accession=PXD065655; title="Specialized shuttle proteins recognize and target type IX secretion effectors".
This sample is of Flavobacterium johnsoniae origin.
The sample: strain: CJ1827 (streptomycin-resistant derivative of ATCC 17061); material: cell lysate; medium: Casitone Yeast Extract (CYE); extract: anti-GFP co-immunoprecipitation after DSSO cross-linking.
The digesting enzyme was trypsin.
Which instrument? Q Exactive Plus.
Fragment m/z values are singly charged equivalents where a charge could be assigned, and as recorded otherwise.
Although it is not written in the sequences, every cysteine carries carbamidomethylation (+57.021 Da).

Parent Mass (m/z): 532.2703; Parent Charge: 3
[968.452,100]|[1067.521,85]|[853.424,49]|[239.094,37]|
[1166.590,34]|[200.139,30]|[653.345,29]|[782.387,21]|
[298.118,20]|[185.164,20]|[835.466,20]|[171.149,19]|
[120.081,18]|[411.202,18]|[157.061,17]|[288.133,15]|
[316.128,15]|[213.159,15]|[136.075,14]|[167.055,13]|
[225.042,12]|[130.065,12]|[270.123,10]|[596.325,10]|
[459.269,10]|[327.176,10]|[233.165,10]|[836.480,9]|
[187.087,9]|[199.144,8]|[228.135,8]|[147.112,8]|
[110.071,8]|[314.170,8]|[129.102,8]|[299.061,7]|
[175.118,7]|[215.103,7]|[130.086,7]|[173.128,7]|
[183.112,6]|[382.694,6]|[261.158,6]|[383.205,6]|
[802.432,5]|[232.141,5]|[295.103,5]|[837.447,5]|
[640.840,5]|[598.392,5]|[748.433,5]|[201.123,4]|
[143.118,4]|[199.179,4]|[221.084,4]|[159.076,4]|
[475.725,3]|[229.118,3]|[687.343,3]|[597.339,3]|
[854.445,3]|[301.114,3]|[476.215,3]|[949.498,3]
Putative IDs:
* EWIVVDAEGHNLGR [0.99]
Mods: none
Molecular formula: C70H107N21O22
Precursor error: -0.6 ppm
Explained intensity: 65%
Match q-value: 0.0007
From protein: Large ribosomal subunit protein uL13 (rplM, A0A1M5GAA6)
Location: 19-32
Organism: Flavobacterium johnsoniae
Observed mass: 1593.789 Da
Order taken from the database: E1-W2, N11-L12
Ions assigned:
ion	m/z
imm H	110.071
internal VV-CO	171.149
y1	175.118
internal IV-CO	185.164
internal VV	199.144
internal NL-CO	200.139
internal IV	213.159
internal VD	215.103
internal NL	228.135
y2	232.141
a2	288.133
b2-H2O	298.118
internal VVD	314.170
b2	316.128
y6++	327.176
y7-H2O++	382.694
b3-H2O	411.202
y4	459.269
y9-H2O++	475.725
y9-NH3++	476.215
y5	596.325
y6	653.345
y7	782.387
y8	853.424
y9	968.452
y10	1067.521
y11	1166.590